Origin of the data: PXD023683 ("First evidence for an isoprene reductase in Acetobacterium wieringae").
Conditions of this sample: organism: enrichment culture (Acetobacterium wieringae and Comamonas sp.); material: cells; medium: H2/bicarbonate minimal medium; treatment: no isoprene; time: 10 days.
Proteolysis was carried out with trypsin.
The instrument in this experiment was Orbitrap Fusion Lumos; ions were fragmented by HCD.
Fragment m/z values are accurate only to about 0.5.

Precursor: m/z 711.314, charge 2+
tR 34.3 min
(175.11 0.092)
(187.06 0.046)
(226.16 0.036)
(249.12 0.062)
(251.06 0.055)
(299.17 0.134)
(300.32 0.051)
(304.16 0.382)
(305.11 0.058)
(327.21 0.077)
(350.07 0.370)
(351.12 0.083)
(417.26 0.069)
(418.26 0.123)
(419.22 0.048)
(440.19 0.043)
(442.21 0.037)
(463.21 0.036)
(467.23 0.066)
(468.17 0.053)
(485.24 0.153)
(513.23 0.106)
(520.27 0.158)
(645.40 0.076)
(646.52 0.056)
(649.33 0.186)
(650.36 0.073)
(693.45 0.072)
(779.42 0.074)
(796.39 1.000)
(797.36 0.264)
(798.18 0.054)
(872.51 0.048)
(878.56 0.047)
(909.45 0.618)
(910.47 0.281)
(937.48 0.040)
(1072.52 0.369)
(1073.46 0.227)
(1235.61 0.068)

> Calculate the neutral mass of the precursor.
With 1.00728 as the proton mass, (m/z − 1.00728) × 2 = 1420.613 Da.

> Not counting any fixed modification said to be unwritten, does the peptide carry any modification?
No reportable modification.

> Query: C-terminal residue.
It is arginine (R).

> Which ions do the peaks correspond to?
[(175.11, "y1"), (187.06, "b2"), (304.16, "y2"), (350.07, "b3"), (351.12, "b3 iso1"), (419.22, "y3"), (485.24, "a4"), (513.23, "b4"), (520.27, "y4"), (649.33, "y5"), (650.36, "y5 iso1"), (779.42, "y6-NH3"), (796.39, "y6"), (797.36, "y6 iso1"), (909.45, "y7"), (910.47, "y7 iso1"), (1072.52, "y8"), (1073.46, "y8 iso1"), (1235.61, "y9")]

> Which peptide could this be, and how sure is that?
ADYYIFETDER, confident